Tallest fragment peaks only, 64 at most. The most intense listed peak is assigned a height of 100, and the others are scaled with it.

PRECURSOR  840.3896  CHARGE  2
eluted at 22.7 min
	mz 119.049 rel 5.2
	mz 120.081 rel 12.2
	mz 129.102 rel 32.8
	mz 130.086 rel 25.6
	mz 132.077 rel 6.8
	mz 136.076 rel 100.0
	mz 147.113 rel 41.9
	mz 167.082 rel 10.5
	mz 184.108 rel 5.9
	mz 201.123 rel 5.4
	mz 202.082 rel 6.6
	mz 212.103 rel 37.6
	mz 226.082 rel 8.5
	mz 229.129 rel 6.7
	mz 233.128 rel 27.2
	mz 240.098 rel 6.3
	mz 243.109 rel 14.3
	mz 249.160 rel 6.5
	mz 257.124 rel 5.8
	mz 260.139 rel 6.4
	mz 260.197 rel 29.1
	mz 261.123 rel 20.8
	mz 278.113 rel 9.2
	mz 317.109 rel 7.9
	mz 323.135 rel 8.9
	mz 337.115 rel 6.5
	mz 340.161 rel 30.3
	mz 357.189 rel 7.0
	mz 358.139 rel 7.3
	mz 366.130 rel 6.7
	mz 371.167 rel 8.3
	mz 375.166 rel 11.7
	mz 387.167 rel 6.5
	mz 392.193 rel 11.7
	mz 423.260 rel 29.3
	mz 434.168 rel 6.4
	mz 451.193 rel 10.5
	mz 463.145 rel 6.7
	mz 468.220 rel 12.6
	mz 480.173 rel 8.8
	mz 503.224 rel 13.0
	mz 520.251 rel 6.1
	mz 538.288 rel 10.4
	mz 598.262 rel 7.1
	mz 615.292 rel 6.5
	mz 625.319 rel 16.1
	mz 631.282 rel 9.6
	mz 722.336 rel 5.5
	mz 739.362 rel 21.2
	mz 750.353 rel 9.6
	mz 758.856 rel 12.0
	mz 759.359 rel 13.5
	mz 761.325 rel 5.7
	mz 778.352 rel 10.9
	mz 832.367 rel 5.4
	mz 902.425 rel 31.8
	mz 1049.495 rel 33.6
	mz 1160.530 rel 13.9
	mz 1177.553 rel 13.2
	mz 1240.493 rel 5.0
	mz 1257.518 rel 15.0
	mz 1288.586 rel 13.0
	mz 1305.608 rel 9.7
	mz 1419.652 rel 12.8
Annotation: 147.113: y1, 260.197: y2, 423.260: y3, 538.288: y4, 625.319: y5, 739.362: y6, 902.425: y7, 1049.495: y8, 1177.553: y9, 1305.608: y10, 1419.652: y11, 758.856: y12 2+, 261.123: b2, 375.166: b3, 503.224: b4, 631.282: b5, 778.352: b6, 1257.518: b10, 129.102: y1-H2O, 130.086: y1-NH3, 722.336: y6-NH3, 1160.530: y9-NH3, 1288.586: y10-NH3, 358.139: b3-NH3, 761.325: b6-NH3, 1240.493: b10-NH3, 233.128: a2, 750.353: a6, 184.108: int PN-CO, 202.082: int NS, 212.103: int PN, 229.129: int QQ-CO, 243.109: int NQ, 257.124: int QQ, 278.113: int YN, 317.109: int NSD, 340.161: int PNQ, 366.130: int SDY, 371.167: int NQQ, 468.220: int PNQQ, 480.173: int YNSD, 615.292: int PNQQF, 120.081: imm F, 136.076: imm Y, 759.359: y12 2+ iso1
Rank 1: YPNQQFYNSDYLK (almost certain)
Matched intensity: 85%
Bond coverage: 12 of 12
Observed mass: 1678.765 Da

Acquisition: The peptides result from digestion with trypsin. The spectra come from Q Exactive, and fragmentation was by HCD.